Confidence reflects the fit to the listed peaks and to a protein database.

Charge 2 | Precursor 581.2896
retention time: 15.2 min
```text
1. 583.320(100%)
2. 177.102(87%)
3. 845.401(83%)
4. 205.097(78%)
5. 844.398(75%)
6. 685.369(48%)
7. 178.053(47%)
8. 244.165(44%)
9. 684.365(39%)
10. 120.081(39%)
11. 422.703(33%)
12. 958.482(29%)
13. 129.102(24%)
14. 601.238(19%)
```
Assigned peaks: {"y2": 244.165, "y5": 583.320, "y6": 684.365, "y7": 844.398, "y7++": 422.703, "b2": 205.097, "y1-H2O": 129.102, "a2": 177.102, "immonium F": 120.081}
Candidate sequences:
- GFIC[+57.0215]TTTHPK, 0.99
PTMs: carbamidomethylation on C4
Chemical formula: C51H80N14O15S
Precursor error: -0.2 ppm
Matched intensity: 70%
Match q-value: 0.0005
Order not shown by the fragments: G1-F2, T6-H8, P9-K10

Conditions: Experimental condition: material: biological traces on historical clothing; extract: SDS-PAGE single band, trypsin digest. The peptides come from proteins digested with trypsin. Instrument = Orbitrap Astral.